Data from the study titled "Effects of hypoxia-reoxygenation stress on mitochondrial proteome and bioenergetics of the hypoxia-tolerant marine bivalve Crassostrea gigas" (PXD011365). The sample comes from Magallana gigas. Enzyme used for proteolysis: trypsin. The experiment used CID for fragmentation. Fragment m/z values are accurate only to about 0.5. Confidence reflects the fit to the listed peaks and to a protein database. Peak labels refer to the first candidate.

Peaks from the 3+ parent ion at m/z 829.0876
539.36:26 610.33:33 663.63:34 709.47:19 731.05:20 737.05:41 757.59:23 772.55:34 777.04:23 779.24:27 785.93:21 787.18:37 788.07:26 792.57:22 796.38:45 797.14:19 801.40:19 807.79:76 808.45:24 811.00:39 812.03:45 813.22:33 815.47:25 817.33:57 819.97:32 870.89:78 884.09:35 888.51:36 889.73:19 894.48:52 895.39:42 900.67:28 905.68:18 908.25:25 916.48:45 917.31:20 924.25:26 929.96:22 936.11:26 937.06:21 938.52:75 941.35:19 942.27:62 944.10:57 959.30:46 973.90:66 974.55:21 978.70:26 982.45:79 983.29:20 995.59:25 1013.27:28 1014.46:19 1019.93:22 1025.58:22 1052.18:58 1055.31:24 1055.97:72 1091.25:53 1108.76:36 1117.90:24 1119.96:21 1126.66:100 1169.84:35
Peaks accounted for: y5 (539.36), y6 (610.33), y7 (709.47), y9 (894.48), y10 (1025.58), y13(2+) (663.63), y14(2+) (737.05), y16(2+) (807.79), y21(2+) (1052.18), y22(2+) (1108.76), b15(2+) (731.05), b16(2+) (796.38), b19(2+) (938.52), b20(2+) (973.90), b21(2+) (1055.97), b22(2+) (1091.25), b23(2+) (1126.66), y15(2+) or b8 (772.55)
Sequence: GVIINTSSVAAFDGQMGQVAYAASK (0.99)
Mods: none; Formula: C108H173N29O36S; Calculated monoisotopic mass: 2484.2319 Da; Precursor error: +3.7 ppm; Order not fixed by the main ion series: G1-I3, N5-V9, D13-Q15, G17-Q18, S24-K25